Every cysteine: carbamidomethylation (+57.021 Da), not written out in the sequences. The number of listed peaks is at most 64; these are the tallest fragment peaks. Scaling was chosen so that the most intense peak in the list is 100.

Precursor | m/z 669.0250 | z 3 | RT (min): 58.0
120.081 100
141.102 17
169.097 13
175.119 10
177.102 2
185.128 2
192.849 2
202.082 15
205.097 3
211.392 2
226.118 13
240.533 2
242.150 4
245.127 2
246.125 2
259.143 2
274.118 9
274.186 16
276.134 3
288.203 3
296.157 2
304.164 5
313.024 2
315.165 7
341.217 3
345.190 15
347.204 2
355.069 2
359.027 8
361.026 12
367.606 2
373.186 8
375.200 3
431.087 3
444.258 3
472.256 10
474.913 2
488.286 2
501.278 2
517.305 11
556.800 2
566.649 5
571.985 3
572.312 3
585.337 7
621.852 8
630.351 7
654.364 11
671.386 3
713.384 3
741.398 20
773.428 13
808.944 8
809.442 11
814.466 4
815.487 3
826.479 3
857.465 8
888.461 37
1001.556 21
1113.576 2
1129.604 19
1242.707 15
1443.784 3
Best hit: GSFPAGFVLQLFSHTQLR (confidence 0.99)
PTMs: none | Calculated mass: 2004.0581 Da | Error: -2.5 ppm | Explained intensity: 75% | Bond coverage: 13 of 17 | From protein: Spindlin interactor and repressor of chromatin-binding protein (SPINDOC, Q9BUA3) | Position in protein: 268-285 | Species: Homo sapiens | Measured neutral mass: 2004.053 Da
Fragment assignments: [(120.081, "imm(F)"), (888.461, "y(7)"), (1001.556, "y(8)"), (741.398, "y(6)"), (1129.604, "y(9)"), (141.102, "internal PA-CO"), (1242.707, "y(10)"), (169.097, "internal PA"), (226.118, "internal PAG"), (773.428, "y(13)++"), (654.364, "y(5)"), (809.442, "y(14)++ isotope"), (517.305, "y(4)"), (175.119, "y(1)"), (472.256, "internal PAGFV"), (274.118, "b(3)-H2O"), (373.186, "internal FPAG"), (808.944, "y(14)++"), (621.852, "y(10)++"), (857.465, "y(15)++"), (585.337, "internal PAGFVL"), (304.164, "internal GFV"), (242.150, "internal LQ"), (571.985, "y(15)+++"), (375.200, "internal AGFV"), (205.097, "internal GF"), (276.134, "internal AGF"), (341.217, "internal VLQ"), (671.386, "y(11)++"), (288.203, "y(2)"), (556.800, "y(9)-NH3++"), (177.102, "internal GF-CO"), (501.278, "y(8)++"), (488.286, "internal FVLQ"), (245.127, "internal FP")]

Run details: The sample was taken from Homo sapiens. Fragmentation was carried out by HCD.